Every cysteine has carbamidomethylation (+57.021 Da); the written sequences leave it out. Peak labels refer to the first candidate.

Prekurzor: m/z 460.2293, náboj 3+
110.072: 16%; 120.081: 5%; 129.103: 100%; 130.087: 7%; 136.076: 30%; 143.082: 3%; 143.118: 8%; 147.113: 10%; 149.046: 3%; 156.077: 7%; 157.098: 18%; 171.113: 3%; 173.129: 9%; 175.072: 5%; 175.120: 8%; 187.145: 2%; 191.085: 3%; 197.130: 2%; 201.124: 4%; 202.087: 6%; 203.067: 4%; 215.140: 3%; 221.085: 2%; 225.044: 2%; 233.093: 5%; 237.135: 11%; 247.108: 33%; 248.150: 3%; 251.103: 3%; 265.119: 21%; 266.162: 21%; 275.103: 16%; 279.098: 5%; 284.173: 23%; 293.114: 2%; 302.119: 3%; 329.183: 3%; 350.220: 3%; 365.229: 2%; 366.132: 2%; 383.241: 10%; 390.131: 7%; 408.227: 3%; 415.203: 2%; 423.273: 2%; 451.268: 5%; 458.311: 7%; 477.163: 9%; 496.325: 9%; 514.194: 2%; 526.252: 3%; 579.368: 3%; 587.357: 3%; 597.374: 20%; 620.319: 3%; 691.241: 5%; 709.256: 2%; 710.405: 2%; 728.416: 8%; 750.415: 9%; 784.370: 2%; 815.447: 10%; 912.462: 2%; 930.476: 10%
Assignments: immonium H = 110.072 | a2 = 129.103 | y1-NH3 = 130.087 | immonium Y = 136.076 | y1 = 147.113 | b2 = 157.098 | internal-DS-CO = 175.072 | internal-TL-CO = 187.145 | internal-TL-H2O = 197.130 | internal-DS = 203.067 | internal-TL = 215.140 | internal-VH = 237.135 | internal-YD-CO = 251.103 | internal-EY-CO = 265.119 | y2-H2O = 266.162 | internal-EY-H2O = 275.103 | internal-YD = 279.098 | y2 = 284.173 | internal-EY = 293.114 | internal-LVH = 350.220 | y3-H2O = 365.229 | internal-YDS = 366.132 | y3 = 383.241 | y7++ = 408.227 | internal-TLVH = 451.268 | y4 = 496.325 | y5-H2O = 579.368 | y5 = 597.374 | y6-H2O = 710.405 | y6 = 728.416 | y7 = 815.447 | y8-H2O = 912.462 | y8 = 930.476
Leading candidate: GVEYDSMTLVHK (99%)
PTMs: none
Precursor error: +4.5 ppm
Backbone bonds with an ion: 9 of 11
From protein: Tripartite motif-containing protein 16-like protein (TRIM16L, Q309B1)
Position in protein: 294-305
Taxon: Homo sapiens
Order taken from the database: G1-V2, E3-Y4

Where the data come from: The sample was obtained from Homo sapiens. The experiment used HCD for fragmentation.